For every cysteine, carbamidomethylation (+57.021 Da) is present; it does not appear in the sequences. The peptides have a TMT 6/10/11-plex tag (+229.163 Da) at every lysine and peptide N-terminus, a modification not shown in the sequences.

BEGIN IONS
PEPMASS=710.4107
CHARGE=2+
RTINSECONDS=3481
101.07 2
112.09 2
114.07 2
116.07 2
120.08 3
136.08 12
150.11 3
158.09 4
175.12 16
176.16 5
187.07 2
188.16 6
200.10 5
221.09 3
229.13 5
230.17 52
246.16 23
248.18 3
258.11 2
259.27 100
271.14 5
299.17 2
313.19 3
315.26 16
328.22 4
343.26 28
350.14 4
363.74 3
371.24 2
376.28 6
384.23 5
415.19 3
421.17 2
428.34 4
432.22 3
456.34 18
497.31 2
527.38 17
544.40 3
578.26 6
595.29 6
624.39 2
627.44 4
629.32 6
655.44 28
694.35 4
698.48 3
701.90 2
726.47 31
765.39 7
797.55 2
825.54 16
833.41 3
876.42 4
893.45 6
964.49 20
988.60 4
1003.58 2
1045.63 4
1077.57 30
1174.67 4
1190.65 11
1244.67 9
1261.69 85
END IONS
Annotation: 101.07 [Imm-Q], 112.09 [Imm-R-NH3], 136.08 [Imm-Y], 158.09 [y1-NH3], 175.12 [y1], 187.07 [internal GE], 200.10 [internal AQ], 221.09 [internal YG], 229.13 [y2-NH3], 230.17 [tag ion], 246.16 [y2], 258.11 [internal GEA], 271.14 [internal AQA], 299.17 [internal QAV], 313.19 [internal LAQ], 315.26 [a1], 343.26 [b1], 350.14 [internal YGE], 384.23 [internal LAQA], 415.19 [y4-NH3], 421.17 [internal YGEA], 428.34 [a2], 432.22 [y4], 456.34 [b2], 527.38 [b3], 578.26 [y5-NH3], 595.29 [y5], 627.44 [a4], 655.44 [b4], 694.35 [y6], 698.48 [a5], 701.90 [p-NH3++], 726.47 [b5], 765.39 [y7], 797.55 [a6], 825.54 [b6], 876.42 [y8-NH3], 893.45 [y8], 964.49 [y9], 988.60 [b7], 1045.63 [b8], 1077.57 [y10], 1174.67 [b9]
First choice: LLAQAVYGEAR, probability 0.99
Modified residues: only the fixed ones
Error: -1.1 ppm
Intensity explained: 61%
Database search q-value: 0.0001
From protein: Spore cortex-lytic enzyme (sleB, P50739)
Order not fixed by the main ion series: none

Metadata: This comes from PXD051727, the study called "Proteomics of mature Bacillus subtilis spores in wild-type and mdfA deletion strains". The material is from Bacillus subtilis PY79. The digestion used trypsin. Instrument = Orbitrap Fusion.